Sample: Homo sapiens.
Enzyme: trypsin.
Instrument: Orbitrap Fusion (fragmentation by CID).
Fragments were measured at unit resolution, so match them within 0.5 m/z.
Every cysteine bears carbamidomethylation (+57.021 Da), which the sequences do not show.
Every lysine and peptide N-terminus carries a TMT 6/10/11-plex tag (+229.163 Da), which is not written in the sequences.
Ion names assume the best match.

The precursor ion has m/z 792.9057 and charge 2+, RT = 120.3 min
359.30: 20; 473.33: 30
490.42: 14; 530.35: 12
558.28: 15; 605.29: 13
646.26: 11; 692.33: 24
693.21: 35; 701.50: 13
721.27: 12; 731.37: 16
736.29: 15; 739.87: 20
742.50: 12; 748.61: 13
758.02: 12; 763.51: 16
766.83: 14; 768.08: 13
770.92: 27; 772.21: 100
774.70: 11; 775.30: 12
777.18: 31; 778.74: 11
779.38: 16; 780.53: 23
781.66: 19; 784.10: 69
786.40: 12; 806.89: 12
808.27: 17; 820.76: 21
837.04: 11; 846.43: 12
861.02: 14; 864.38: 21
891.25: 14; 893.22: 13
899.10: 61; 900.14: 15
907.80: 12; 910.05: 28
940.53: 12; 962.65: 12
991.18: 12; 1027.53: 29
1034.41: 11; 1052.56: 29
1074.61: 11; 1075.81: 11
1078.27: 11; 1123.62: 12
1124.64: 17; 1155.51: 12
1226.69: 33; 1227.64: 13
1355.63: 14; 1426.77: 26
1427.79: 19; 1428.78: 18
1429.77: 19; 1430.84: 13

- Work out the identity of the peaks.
  - precursor-H2O^2+, 784.10
- y10, 1226.69
- y6, 777.18
- b7, 1052.56
- y8, 1027.53
- y7, 864.38
- b1, 359.30
- b5, 808.27
- b3, 558.28
- y10 isotope, 1227.64
- y9, 1155.51
- y7-H2O, 846.43
- a3, 530.35
- b4, 721.27
- b8, 1123.62
- y5, 646.26

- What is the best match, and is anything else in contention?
  #1 EAQYSMLATWR (99%)

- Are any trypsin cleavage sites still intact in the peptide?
  It has none.